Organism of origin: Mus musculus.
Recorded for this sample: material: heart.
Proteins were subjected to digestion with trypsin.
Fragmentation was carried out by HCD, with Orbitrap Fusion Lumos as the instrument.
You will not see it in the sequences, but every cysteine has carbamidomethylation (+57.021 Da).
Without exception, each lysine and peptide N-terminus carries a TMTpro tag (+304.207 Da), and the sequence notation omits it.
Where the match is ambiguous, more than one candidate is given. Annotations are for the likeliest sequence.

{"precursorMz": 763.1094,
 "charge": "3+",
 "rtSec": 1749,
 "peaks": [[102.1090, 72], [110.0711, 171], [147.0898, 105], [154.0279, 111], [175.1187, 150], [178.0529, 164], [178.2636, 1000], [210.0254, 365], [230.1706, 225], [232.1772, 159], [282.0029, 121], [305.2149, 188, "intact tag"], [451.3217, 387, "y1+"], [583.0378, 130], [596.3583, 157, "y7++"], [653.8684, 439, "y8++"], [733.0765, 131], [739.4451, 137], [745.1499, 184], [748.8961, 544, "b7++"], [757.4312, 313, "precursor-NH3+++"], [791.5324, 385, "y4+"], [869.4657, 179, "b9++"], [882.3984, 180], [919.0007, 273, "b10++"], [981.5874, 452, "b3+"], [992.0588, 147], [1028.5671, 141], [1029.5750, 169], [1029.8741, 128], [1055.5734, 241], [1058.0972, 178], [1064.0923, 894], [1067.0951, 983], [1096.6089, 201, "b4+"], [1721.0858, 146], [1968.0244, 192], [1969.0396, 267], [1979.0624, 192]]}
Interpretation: EKDDREDQLVK, probability 98%
Molecular formula: C80[13C]21H170N20[15N]6O32
Monoisotopic mass: 2286.3001 Da
Explained intensity: 33%
Bonds covered: 5 of 10
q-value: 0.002
Measured neutral mass: 2286.306 Da
Residues whose order the peaks leave open: E1-D3, R5-D7, Q8-L9